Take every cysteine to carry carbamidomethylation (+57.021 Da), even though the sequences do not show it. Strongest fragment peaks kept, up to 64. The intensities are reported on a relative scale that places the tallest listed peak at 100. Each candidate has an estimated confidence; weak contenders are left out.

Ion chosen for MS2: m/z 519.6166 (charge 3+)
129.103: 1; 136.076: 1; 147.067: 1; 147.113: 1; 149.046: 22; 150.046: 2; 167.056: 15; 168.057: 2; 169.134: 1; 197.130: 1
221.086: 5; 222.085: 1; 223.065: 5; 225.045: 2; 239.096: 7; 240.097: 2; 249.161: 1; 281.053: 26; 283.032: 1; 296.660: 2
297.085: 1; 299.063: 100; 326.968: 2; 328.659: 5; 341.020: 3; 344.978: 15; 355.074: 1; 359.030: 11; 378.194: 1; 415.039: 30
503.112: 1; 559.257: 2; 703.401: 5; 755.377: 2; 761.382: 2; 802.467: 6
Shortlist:
* M[Oxidation]KGPEPVVSQIIDK (very likely)
Mods: oxidation on M1 | Elemental formula: C68H117N17O22S | Calculated mass: 1555.8280 Da | Precursor error: -0.0 ppm | Share of listed intensity explained: 8% | Cleavages seen: 5 of 13 | From protein: Glypican-3 (GPC3, P51654) | Location: 452-465 | Organism: Homo sapiens | Precursor neutral mass: 1555.828 Da | Stretches of unproven order: M1-E5, S9-D13
Identified fragments: y1-H2O 129.10, y1 147.11, b6(2+) 328.66, b7(2+) 378.19, b5 559.26, y6 703.40, b7 755.38, y7 802.47

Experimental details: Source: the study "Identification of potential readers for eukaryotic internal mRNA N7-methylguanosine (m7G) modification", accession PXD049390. The sample material stems from Homo sapiens. The sample: strain: HepG2; material: cell lysate; extract: biotinylated RNA probe streptavidin pull-down; fraction: gel band 05. The proteins were cleaved with trypsin. The mass spectrometer used for acquisition was Orbitrap Fusion Lumos.